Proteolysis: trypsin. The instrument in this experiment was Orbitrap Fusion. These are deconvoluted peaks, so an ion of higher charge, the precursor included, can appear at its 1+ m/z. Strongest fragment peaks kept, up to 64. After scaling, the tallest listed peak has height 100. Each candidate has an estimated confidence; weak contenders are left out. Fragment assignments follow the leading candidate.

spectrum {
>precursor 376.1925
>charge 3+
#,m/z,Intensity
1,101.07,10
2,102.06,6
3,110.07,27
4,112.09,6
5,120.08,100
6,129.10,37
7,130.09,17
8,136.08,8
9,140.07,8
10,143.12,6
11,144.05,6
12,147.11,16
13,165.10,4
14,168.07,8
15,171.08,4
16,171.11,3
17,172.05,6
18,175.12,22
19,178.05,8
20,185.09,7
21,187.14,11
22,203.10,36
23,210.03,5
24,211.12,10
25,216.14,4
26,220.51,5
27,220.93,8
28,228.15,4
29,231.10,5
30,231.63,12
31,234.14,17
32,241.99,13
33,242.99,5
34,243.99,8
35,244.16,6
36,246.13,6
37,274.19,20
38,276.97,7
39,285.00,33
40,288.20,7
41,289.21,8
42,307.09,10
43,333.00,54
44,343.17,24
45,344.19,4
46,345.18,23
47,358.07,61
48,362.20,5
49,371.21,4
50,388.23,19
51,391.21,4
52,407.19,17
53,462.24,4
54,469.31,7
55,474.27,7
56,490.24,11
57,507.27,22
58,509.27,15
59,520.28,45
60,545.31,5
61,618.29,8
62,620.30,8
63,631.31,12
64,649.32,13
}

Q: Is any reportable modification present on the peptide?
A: None.

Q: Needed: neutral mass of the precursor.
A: Neutral mass: 1125.556 Da; formula: (m/z − 1.00728) × 3.

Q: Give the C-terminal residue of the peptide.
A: K = lysine.

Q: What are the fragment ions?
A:
imm(Q): 101.07
imm(R-NH3): 112.09
imm(F): 120.08
y1-H2O: 129.10
y1-NH3: 130.09
y1: 147.11
b2-NH3: 211.12
y2-H2O: 216.14
b2: 228.15
y2: 234.14
b3: 343.17
y3-H2O: 344.19
y3-NH3: 345.18
y3: 362.20
a4: 462.24
b4: 490.24
y4: 509.27
b5: 618.29
y5-NH3: 620.30

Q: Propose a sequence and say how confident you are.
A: ARDFQFQSK
How sure: 99%
Also possible: none in contention